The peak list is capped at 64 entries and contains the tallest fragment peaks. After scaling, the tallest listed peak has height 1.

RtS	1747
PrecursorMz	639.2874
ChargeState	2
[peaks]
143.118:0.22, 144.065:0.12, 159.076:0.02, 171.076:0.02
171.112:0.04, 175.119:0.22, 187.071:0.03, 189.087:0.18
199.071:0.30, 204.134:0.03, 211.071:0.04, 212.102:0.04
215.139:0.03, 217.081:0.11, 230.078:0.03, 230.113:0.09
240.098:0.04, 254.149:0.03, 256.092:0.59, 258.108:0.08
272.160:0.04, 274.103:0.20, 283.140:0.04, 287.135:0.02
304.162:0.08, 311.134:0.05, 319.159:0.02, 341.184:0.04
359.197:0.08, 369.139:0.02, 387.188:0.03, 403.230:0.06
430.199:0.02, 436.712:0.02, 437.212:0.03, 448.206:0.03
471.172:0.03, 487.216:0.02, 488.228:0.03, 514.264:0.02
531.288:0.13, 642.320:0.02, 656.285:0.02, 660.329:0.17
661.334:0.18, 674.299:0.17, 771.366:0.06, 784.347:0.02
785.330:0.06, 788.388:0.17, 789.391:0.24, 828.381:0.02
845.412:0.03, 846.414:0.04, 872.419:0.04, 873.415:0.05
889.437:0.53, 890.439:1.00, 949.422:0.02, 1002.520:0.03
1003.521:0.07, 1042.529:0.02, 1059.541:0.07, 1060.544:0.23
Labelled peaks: 159.076 -> a2 | 187.071 -> b2 | 204.134 -> y2 | 230.113 -> a3 | 240.098 -> b3-18 | 258.108 -> b3 | 311.134 -> b4-18 | 319.159 -> y3 | 448.206 -> y4 | 656.285 -> y6-18 | 674.299 -> y6 | 784.347 -> y7-18 | 785.330 -> y7-17 | 949.422 -> y8
Possible identities:
1. EGAAFQPEEDGK	90%
Elemental formula: C54H80N14O22 | Calculated mass: 1276.5572 Da | Intensity explained: 10% | Cleavages seen: 7 of 11 | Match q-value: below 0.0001 | Protein match: Aconitate hydratase B (acnB, Q1LCH1) | Order not fixed by the main ion series: E1-G2, F5-Q6, P7-E8, G11-K12
Probably mixed in: DTGITQEQVER/2 at m/z 638.31, with 175.119 -> y1 | 217.081 -> b2 | 274.103 -> b3 | 304.162 -> y2 | 387.188 -> b4 | 403.230 -> y3 | 531.288 -> y4 | 660.329 -> y5 | 788.388 -> y6 | 889.437 -> y7 | 1002.520 -> y8 | 1059.541 -> y9

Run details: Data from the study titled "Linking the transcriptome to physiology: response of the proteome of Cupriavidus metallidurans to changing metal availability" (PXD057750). Sampled organism(s): Cupriavidus metallidurans CH34. Recorded for this sample: medium: Tris-buffered mineral salt medium with sodium gluconate. Digestion protease: trypsin. For these measurements the instrument was Orbitrap Exploris 480 and fragmentation was done by HCD.